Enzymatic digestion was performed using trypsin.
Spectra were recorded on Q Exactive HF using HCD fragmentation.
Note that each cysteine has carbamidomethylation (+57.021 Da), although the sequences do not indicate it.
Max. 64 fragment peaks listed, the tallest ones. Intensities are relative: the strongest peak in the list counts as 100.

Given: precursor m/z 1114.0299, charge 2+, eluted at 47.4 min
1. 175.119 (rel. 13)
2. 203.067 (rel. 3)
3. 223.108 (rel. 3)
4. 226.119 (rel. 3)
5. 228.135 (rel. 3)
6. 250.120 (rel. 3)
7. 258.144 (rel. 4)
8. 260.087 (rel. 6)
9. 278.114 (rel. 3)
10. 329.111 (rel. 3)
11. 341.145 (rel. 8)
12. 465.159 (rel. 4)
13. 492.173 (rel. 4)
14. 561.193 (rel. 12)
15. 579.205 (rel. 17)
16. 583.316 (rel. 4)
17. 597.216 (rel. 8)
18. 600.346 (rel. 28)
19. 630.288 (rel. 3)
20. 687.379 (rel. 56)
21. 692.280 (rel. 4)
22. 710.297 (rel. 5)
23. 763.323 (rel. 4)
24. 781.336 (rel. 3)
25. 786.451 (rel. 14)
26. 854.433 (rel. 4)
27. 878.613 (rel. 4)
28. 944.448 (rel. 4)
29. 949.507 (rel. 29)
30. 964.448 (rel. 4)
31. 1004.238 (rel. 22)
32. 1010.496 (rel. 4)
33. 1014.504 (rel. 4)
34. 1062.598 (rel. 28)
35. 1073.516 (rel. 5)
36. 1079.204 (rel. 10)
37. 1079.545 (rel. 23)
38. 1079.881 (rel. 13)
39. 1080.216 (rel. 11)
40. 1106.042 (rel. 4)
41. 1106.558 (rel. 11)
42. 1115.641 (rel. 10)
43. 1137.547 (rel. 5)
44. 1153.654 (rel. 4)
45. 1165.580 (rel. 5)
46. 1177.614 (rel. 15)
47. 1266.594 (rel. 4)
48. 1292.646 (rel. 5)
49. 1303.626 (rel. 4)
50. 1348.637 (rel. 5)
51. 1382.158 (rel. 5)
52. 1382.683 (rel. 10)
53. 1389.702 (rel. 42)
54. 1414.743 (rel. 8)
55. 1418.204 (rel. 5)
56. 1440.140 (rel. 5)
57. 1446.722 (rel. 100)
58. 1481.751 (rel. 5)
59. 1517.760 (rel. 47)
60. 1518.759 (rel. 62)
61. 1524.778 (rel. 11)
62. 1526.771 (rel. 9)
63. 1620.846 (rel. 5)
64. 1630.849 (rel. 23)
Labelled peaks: y1 = 175.12, y5 = 600.35, y6 = 687.38, y7 = 786.45, y8 = 949.51, y9 = 1062.60, y10 = 1177.61, y11 = 1292.65, y12 = 1389.70, y13 = 1446.72, y14 = 1517.76, y15 = 1630.85, b3 = 260.09, b6 = 597.22, b7 = 710.30, b8 = 781.34, y5-NH3 = 583.32, b4-H2O = 329.11, b6-H2O = 579.21, b8-H2O = 763.32, internal DS = 203.07, internal AGP = 226.12, internal AGPD = 341.15, y14 isotope = 1518.76
Assignment: SGDSSYLAGPDDIYVSPSQIR
Confidence: 99%
Modifications: none | Formula: C96H147N25O36 | Monoisotopic mass: 2226.0441 Da | Bond coverage: 13 of 20 | Order taken from the database: S1-D3, S4-Y6, P17-I20